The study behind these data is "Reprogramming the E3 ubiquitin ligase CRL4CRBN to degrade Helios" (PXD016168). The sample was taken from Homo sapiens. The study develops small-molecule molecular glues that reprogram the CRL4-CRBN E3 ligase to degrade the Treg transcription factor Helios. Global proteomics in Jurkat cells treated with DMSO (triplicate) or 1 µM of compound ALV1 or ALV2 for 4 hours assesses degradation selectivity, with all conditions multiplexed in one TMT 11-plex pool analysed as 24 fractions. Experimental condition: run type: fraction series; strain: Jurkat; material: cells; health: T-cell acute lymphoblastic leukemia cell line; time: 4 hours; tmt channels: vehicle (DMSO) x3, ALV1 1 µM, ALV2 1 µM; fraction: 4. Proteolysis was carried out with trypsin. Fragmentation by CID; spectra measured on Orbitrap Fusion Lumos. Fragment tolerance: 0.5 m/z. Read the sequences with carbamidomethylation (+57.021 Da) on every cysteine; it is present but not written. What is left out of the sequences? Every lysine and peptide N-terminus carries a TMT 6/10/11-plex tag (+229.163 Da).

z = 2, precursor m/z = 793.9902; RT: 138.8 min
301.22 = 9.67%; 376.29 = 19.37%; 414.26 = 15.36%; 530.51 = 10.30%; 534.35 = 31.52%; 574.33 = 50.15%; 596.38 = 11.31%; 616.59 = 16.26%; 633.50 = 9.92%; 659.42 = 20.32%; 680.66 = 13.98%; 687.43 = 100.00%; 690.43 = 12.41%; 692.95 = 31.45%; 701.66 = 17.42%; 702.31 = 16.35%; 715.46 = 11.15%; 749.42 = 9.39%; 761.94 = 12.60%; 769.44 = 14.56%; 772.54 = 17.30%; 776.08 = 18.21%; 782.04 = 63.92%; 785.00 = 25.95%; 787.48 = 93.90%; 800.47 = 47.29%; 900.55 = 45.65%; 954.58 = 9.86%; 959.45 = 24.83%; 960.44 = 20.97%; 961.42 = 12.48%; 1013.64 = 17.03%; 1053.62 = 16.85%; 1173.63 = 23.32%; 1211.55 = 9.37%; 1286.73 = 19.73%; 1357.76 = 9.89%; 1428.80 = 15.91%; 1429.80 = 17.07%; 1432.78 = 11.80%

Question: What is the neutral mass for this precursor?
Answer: Taking the proton mass 1.00728 off the m/z and then multiplying by 2 gives 1585.966 Da.

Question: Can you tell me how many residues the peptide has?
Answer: Residue count: 11.

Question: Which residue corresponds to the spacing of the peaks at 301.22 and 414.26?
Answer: Observed 113.04, residue mass 113.08, matched to leucine or isoleucine (L/I).

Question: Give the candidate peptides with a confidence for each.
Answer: ALCILPGVGTK
Estimated probability: 0.99
Alternatives: -

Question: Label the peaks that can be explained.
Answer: 376.29 y1; 534.35 y3; 633.50 y4; 690.43 y5; 787.48 y6; 900.55 y7; 1013.64 y8; 1173.63 y9; 1286.73 y10; 301.22 b1; 414.26 b2; 574.33 b3; 687.43 b4; 800.47 b5; 954.58 b7; 1053.62 b8; 1211.55 b10; 769.44 y6-H2O; 659.42 a4; 785.00 p-H2O^2

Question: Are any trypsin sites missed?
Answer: None present.

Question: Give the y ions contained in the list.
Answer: y1, y3, y4, y5, y6, y7, y8, y9 and y10.

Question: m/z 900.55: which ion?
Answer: m/z 900.55 represents y7, namely the last 7 residues (LPGVGTK), charge 1+.